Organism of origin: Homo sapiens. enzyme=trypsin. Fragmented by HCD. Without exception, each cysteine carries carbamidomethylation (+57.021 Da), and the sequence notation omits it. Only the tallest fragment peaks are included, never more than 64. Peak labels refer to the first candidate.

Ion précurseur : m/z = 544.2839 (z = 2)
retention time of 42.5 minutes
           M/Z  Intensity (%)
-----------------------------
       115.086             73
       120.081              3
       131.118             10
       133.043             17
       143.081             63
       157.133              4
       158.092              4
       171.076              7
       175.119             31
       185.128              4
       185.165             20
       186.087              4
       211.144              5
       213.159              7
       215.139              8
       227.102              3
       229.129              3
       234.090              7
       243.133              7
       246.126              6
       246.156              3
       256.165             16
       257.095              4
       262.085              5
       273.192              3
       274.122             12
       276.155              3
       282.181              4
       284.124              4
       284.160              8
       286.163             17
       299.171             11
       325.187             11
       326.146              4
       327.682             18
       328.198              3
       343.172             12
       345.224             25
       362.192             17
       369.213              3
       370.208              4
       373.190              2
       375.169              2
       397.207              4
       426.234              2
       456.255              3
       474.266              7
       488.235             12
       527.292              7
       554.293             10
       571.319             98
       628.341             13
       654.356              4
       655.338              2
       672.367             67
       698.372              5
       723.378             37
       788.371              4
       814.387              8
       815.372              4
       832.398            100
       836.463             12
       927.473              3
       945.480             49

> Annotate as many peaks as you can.
y1 175.119, y3 345.224, y4 474.266, y5 571.319, y5++ 286.163, y6 672.367, y7 832.398, y8 945.480, b1 143.081, b2 256.165, y1-NH3 158.092, y3-NH3 328.198, y4-H2O 456.255, y5-NH3 554.293, y6-H2O 654.356, y6-NH3 655.338, y6-H2O++ 327.682, y7-H2O 814.387, y7-NH3 815.372, y8-H2O 927.473, a1 115.086, PE internal 227.102, CT-CO internal 234.090, LC-CO internal 246.126, CT internal 262.085, LC internal 274.122, PEG internal 284.124, LCT internal 375.169, PEGI internal 397.207, C(cam) immonium 133.043

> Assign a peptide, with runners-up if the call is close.
(carb)-VLCTPEGIR (0.99)

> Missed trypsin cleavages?
There are none.

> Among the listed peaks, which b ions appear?
b1 and b2.

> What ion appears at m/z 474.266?
mz=474.266; ion=y4; description=the last 4 residues (EGIR), charge 1+